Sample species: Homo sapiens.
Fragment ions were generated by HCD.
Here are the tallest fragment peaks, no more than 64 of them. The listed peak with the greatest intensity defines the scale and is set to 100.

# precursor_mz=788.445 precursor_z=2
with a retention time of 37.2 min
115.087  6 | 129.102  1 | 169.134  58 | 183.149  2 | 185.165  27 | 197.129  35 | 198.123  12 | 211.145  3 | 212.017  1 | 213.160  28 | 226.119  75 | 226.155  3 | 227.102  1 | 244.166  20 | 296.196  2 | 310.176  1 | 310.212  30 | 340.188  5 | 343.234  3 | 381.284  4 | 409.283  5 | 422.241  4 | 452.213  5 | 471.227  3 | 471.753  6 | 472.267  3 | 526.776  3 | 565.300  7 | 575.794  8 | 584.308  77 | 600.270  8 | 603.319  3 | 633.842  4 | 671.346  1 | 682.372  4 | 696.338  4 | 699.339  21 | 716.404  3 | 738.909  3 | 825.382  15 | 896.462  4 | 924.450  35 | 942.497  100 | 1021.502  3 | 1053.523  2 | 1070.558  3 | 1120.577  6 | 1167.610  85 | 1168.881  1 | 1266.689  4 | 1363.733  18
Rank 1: VLPVPQPEIMEVPK (confident, 99%)
Formula: C73H122N16O20S
Matched intensity: 90%
Cleavages seen: 10 of 13
Protein match: Beta-casein (CSN2, P05814)
Protein positions: 90-103
Order taken from the database: P7-E8, M10-E11, P13-K14
Assignments: y_1-H2O at 129.10; PV-CO internal at 169.13; LP-CO internal at 183.15; a_2 at 185.17; PV internal at 197.13; PQ-CO internal at 198.12; LP internal at 211.15; b_2 at 213.16; PQ internal at 226.12; y_2-H2O at 226.16; PE internal at 227.10; y_2 at 244.17; b_3 at 310.21; PEI internal at 340.19; y_3 at 343.23; a_4 at 381.28; b_4 at 409.28; PVPQ internal at 422.24; PQPE internal at 452.21; PEIM internal at 471.23; y_8²⁺ at 471.75; y_9-H2O²⁺ at 526.78; PQPEI internal at 565.30; y_10-NH3²⁺ at 575.79; y_10²⁺ at 584.31; PEIME internal at 600.27; y_5 at 603.32; y_11²⁺ at 633.84; y_12²⁺ at 682.37; PQPEIM internal at 696.34; PEIMEV internal at 699.34; y_6 at 716.40; y_13²⁺ at 738.91; y_8 at 942.50; y_9-NH3 at 1053.52; y_9 at 1070.56; y_10 at 1167.61; y_11 at 1266.69; y_12 at 1363.73